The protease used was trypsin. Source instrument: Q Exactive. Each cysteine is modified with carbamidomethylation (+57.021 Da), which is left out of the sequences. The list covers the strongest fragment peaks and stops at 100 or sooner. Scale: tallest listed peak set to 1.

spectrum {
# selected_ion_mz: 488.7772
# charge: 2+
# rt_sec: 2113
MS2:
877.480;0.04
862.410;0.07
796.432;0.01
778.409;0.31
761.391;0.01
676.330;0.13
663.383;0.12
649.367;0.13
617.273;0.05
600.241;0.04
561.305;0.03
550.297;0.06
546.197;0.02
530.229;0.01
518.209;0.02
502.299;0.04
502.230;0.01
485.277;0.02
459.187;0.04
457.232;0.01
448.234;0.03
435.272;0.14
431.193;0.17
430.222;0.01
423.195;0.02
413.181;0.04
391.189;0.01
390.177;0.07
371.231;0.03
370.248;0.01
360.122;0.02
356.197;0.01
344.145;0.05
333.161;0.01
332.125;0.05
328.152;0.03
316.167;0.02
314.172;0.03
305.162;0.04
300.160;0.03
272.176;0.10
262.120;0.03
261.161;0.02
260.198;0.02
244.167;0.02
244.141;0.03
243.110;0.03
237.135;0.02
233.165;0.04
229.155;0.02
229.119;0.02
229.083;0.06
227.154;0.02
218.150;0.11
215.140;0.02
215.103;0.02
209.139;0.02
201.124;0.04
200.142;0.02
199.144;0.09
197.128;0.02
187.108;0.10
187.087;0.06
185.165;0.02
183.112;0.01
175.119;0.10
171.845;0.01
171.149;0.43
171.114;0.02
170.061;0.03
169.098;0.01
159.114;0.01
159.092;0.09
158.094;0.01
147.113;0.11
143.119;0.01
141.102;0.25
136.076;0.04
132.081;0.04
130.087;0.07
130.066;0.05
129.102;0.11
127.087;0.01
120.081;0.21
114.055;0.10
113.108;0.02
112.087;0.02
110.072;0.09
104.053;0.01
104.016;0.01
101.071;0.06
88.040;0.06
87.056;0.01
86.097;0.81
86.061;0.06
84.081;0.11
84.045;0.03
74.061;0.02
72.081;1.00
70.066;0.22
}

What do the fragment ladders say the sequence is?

The uncharged mass of the precursor at m/z 488.7772 (2+) is 975.540 Da.

y series, read from the C-terminus, beginning at water plus a proton (19.018):
y1 175.119: +156.101 = R
y3 435.272: +260.153 = a gap that could be F + L/I
y4 550.297: +115.025 = D
y5 663.383: +113.086 = L/I
y6 778.409: +115.026 = D
y7 877.480: +99.071 = V
From the last y ion to the whole peptide (MH+): 99.07 = V

b ladder, starting at 1.007 for a proton, read from the N-terminus:
b2 199.144: +198.137 = a mass that would fit V + V
b3 314.172: +115.028 = D

Together the steps give VVDLD[260.153 Da]R, with each open stretch written as its mass. Any L could be I.

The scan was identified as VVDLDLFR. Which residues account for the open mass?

260.153 Da is LF, whose residues add up to 260.152.
Total: 975.539 Da calculated, 975.540 Da from the precursor.

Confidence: very strong, 99%
Fragment assignments: 175.119 -> y1; 435.272 -> y3; 550.297 -> y4; 663.383 -> y5; 778.409 -> y6; 877.480 -> y7; 199.144 -> b2; 314.172 -> b3; 158.094 -> y1-NH3; 305.162 -> y2-NH3; 761.391 -> y6-NH3; 171.149 -> a2; 187.108 -> int VD-CO; 201.124 -> int DL-CO; 215.103 -> int VD; 229.119 -> int DL; 233.165 -> int LF-CO; 261.161 -> int LF; 344.145 -> int DLD; 457.232 -> int DLDL; 72.081 -> imm V; 86.097 -> imm L/I; 88.040 -> imm D; 112.087 -> imm R-NH3; 120.081 -> imm F